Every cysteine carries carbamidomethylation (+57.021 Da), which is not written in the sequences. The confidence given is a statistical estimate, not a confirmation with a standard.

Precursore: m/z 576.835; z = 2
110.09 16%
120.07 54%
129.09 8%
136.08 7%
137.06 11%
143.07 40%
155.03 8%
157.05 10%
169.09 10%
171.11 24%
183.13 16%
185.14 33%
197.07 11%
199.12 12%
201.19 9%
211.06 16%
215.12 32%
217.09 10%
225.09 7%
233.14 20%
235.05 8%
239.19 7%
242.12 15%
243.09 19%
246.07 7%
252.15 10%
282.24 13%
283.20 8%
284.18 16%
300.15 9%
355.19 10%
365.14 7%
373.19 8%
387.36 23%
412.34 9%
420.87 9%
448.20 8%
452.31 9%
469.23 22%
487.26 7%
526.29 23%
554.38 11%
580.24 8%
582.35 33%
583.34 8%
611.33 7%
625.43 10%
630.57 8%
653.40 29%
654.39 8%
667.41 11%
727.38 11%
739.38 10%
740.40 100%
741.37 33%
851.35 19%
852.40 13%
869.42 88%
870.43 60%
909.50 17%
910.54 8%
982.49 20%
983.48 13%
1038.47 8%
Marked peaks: y7 (740.40); y8 (869.42); y8 isotope (870.43); a2 (143.07); y1 (185.14); y5 (582.35); y7 isotope (741.37); y6 (653.40); b2 (171.11); y4 (469.23); y9 (982.49); b3 (284.18); y2 (242.12); y9 isotope (983.48); y3 (355.19); y6 isotope (654.39); y5 isotope (583.34); y2-NH3 (225.09)
Assignment: GLIESALNLGR(+10.01), probability 0.99
Intensity explained: 49%
Bonds covered: 9 of 10
From protein: Protein RUFY3 (RUFY3, Q7L099)
Residues: 82-92
Taxon: Homo sapiens

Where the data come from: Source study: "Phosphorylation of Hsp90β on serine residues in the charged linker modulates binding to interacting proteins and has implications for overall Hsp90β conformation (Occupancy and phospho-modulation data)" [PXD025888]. The origin of the sample is Homo sapiens. Human Hsp90β phosphorylation at two linker serines was measured in cultured cell lines by targeted mass spectrometry, and compared across stresses, drugs and cellular compartments. Wild type and a non-phosphorylatable double alanine mutant were also compared for interacting proteins. The instrument in this experiment was Orbitrap Fusion. Fragment masses are of low resolution, good to about 0.5 m/z.